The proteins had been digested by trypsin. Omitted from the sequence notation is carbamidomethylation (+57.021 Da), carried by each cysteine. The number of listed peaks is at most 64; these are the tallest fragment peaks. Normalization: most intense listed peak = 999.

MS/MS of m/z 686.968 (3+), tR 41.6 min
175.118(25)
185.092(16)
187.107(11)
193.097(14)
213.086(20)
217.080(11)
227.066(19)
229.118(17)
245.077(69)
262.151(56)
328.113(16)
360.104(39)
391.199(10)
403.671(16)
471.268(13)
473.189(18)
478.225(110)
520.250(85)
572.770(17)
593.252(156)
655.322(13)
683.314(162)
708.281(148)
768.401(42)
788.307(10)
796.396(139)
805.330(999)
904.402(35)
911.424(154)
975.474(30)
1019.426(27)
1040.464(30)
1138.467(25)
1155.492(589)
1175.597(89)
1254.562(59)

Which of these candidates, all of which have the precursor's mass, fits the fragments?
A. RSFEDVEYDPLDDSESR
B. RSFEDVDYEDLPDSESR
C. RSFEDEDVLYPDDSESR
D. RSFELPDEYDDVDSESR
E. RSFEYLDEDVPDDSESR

Chosen: E (RSFEYLDEDVPDDSESR).

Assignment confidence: 99%
Identified fragments: 175.118 (y1 +R); 262.151 (y2 +S); 478.225 (y4 +SE); 593.252 (y5 +D); 708.281 (y6 +D); 805.330 (y7 +P); 904.402 (y8 +V); 1019.426 (y9 +D); 520.250 (b4); 683.314 (b5 +Y); 796.396 (b6 +L); 911.424 (b7 +D); 1040.464 (b8 +E); 1155.492 (b9 +D); 1254.562 (b10 +V); 788.307 (y7-NH3); 1138.467 (b9-NH3); 655.322 (a5); 768.401 (a6); 185.092 (int PD-CO); 213.086 (int PD); 217.080 (int SE); 227.066 (int DE-H2O); 229.118 (int LD); 245.077 (int DE); 328.113 (int PDD); 360.104 (int DED); 473.189 (int LDED)